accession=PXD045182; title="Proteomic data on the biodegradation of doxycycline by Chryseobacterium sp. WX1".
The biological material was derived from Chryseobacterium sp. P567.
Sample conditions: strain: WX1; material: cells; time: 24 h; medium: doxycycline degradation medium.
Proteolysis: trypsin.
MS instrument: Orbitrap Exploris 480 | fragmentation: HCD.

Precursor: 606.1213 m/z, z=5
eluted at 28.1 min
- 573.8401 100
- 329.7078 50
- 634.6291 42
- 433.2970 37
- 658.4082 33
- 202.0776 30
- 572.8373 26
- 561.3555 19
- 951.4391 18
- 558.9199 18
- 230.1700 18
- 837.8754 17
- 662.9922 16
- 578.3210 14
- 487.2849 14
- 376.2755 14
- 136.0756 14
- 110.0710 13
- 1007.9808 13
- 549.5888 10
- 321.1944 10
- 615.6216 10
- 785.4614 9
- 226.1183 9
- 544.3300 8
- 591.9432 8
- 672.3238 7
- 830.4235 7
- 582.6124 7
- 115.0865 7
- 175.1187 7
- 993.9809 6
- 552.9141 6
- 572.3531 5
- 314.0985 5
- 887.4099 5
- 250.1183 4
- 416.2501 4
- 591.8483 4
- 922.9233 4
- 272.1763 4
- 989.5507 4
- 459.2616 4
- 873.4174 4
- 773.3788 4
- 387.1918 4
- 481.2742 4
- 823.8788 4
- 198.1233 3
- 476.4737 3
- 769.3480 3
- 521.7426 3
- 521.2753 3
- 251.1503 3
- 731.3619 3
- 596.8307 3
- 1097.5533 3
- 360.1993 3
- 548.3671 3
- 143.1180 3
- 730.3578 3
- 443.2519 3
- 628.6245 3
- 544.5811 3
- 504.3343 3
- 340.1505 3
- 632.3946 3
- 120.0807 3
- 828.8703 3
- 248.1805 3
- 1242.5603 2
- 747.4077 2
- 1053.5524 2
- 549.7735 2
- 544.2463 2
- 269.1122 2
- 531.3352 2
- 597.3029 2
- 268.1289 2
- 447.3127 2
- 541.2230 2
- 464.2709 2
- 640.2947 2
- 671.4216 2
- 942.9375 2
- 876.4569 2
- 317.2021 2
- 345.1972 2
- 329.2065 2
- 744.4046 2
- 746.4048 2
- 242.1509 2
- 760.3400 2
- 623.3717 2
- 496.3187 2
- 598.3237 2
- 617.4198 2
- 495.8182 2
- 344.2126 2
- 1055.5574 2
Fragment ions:
ion	m/z
y1 +K(tmt)	376.2755
y2 +G	433.2970
y3 +Q	561.3555
y4 +P	658.4082
y4^2	329.7078
b1 +(tmt)-N	344.2126
b2 +H	481.2742
b4 +YE	773.3788
b4^2	387.1918
b7^2 +GPD	521.7426
b9 +AE	1242.5603
b12^2 +HGT	769.3480
b13^2 +H	837.8754
b13^3	558.9199
b14^2 +V	887.4099
b14^3	591.9432
b15^2 +A	922.9233
b15^3	615.6216
b16^2 +G	951.4391
b16^3	634.6291
b17^2 +I	1007.9808
b17^3	672.3238
y3-17	544.3300
y4-17^2	321.1944
b12-18^2	760.3400
b13-18^2	828.8703
internal-PQ-28	198.1233
internal-PQ	226.1183
internal-AGI	242.1509
Imm-H	110.0710
Imm-Y	136.0756
tag ion	230.1700
Leading candidate: (tmt)-NHYEGPDAEHGTHVAGIIAGLPQGK(tmt)
Reliability: 99%
Molecular formula: C128[13C]8H210N36[15N]2O40; Calculated mass: 3025.5776 Da; Error: -2.5 ppm; Explained intensity: 49%; Backbone bonds with an ion: 15 of 24; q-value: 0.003; Precursor neutral mass: 3025.570 Da; Peptide ends: one end was not made by the enzyme; Residues the ladder does not order: Y3-E4, G5-D7, A8-E9, H10-T12, I18-L21